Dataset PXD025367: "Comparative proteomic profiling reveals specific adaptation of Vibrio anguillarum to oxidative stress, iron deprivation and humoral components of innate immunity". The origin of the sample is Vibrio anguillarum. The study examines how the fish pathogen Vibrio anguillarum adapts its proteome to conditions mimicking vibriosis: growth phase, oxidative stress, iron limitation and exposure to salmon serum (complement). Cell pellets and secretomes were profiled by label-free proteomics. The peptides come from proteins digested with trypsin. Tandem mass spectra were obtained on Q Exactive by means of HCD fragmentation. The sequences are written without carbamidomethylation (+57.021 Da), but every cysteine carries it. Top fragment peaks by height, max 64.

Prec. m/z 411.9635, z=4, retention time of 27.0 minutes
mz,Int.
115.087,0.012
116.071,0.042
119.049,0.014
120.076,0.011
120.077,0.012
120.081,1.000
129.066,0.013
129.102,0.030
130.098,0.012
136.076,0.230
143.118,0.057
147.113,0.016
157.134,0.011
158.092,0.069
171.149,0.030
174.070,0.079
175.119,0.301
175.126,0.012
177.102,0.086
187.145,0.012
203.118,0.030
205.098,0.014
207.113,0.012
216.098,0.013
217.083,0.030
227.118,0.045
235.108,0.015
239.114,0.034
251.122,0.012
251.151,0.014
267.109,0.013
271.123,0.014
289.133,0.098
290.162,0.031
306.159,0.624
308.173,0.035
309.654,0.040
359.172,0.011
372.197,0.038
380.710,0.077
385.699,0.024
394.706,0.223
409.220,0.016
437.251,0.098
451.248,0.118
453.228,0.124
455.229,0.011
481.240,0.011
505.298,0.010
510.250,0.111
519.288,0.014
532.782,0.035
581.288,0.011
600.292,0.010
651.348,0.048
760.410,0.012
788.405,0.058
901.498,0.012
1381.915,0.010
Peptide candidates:
* GIHTLEHLYAGFMR 0.99
Modifications: none | Mass error: +0.4 ppm | Explained intensity: 83% | Protein match: S-ribosylhomocysteine lyase (luxS, A0AAW4BEP5) | Protein positions: 52-65 | Protein's organism: Vibrio anguillarum | Measured neutral mass: 1643.825 Da
Fragment assignments: 120.08 (immonium F), 129.07 (int AG), 136.08 (immonium Y), 143.12 (a(2)+), 158.09 (y(1)-NH3+), 175.12 (y(1)+), 177.10 (int GF-CO), 205.10 (int GF), 207.11 (int YA-CO), 227.12 (y(3)++), 235.11 (int YA), 239.11 (int HT), 251.15 (int IH), 267.11 (int EH), 289.13 (y(2)-NH3+), 290.16 (b(3)-H2O+), 306.16 (y(2)+), 308.17 (b(3)+), 385.70 (b(7)-H2O++), 394.71 (b(7)++), 409.22 (b(4)+), 451.25 (b(8)++), 453.23 (y(3)+), 481.24 (int HTLE), 510.25 (y(4)+), 532.78 (b(9)++), 581.29 (y(5)+), 651.35 (b(6)+), 760.41 (a(7)+), 788.41 (b(7)+), 901.50 (b(8)+)